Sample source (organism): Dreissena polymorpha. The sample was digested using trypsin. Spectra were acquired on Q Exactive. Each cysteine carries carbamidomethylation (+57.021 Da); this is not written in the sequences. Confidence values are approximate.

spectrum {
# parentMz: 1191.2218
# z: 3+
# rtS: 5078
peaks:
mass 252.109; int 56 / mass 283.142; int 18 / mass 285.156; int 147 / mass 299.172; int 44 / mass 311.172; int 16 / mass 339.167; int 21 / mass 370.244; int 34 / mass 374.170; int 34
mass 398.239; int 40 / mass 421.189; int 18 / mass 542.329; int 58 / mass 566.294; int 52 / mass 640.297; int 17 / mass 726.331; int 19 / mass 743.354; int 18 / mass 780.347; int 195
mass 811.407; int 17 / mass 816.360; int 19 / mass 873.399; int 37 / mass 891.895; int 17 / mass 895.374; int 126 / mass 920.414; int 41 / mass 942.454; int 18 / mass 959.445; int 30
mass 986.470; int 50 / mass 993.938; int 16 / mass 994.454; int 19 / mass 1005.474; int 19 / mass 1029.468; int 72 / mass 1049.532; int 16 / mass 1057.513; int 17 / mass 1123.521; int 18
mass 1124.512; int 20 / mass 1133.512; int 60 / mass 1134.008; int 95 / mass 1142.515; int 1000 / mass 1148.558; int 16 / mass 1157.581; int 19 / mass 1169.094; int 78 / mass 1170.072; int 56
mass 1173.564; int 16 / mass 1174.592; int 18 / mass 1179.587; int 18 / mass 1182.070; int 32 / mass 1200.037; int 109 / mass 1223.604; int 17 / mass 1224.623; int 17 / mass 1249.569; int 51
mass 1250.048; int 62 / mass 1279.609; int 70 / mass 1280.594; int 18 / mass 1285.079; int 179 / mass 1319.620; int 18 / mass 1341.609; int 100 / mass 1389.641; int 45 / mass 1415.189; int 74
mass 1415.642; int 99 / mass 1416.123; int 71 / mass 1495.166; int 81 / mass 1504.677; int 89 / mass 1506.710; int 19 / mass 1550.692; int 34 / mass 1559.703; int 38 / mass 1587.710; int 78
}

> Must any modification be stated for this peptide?
Nope.

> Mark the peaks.
y6 780.347, y7 895.374, y10 1279.609, y10^2 640.297, y15^2 891.895, y16^2 920.414, y17^2 993.938, y18^2 1029.468, y20^2 1142.515, y21^2 1200.037, y22^2 1249.569, y23^2 1285.079, y24^2 1341.609, y26^2 1495.166, y28^2 1587.710, b3 285.156, b4 398.239, b7 743.354, y20-H2O^2 1133.512, y20-NH3^2 1134.008, y27-NH3^2 1550.692, b6-NH3 566.294, b7-NH3 726.331, b8-NH3 873.399, b9-NH3 986.470, b10-NH3 1057.513, a4 370.244, internal ANL 299.172, internal CFI 421.189

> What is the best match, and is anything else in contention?
1. VANLGQCFIAVDPEAFGPGFSDRLDDLMNSCR, high

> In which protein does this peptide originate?
Malate dehydrogenase (DPMN_081455, A0A9D3Y841), residues 292 to 323 (not unique: other genes encoding it, 1).

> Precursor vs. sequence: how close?
The calculated m/z is 1191.2183, so the error is +3.0 ppm.

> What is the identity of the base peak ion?
The identity of the m/z 1142.515 peak is y20^2: the last 20 residues (PEAFGPGFSDRLDDLMNSCR), charge 2+.

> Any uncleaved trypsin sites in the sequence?
1; cleavage was missed after R23.